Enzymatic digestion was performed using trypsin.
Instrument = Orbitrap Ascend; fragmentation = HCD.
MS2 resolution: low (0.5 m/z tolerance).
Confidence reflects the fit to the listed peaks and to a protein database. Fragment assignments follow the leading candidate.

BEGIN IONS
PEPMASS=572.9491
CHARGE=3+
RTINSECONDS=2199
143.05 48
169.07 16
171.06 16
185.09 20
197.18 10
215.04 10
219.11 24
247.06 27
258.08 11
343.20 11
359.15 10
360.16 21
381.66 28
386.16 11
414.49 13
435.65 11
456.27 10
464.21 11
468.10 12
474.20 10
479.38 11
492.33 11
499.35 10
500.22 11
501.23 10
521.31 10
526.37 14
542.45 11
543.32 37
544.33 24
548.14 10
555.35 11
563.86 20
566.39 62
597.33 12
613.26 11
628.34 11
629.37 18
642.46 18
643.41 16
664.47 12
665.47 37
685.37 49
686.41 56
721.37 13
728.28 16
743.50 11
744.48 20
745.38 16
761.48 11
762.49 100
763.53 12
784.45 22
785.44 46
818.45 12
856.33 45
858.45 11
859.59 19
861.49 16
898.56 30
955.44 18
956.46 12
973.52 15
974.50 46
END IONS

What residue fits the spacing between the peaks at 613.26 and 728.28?
Spacing 115.02 -> aspartate (D), residue mass 115.03.

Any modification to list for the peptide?
Yes, the peptide has a heavy SILAC label on R15.

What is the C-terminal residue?
Arginine, symbol R.

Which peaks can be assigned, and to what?
185.09	y1
566.39	y5
665.47	y6
762.49	y7
861.49	y8
613.26	b5
728.28	b6
856.33	b7
955.44	b8
492.33	y4-NH3
763.53	y7 isotope
956.46	b8 isotope

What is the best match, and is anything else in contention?
MQEHSDQVPVGNIPR[Label:13C(6)15N(4)] [0.99]

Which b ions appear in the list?
b5, b6, b7 and b8.

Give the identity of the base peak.
The identity of the m/z 762.49 peak is y7: the last 7 residues (PVGNIPR), charge 1+.

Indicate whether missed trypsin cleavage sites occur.
None were missed.

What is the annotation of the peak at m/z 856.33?
You are looking at b7 at m/z 856.33, which corresponds to the first 7 residues (MQEHSDQ), charge 1+.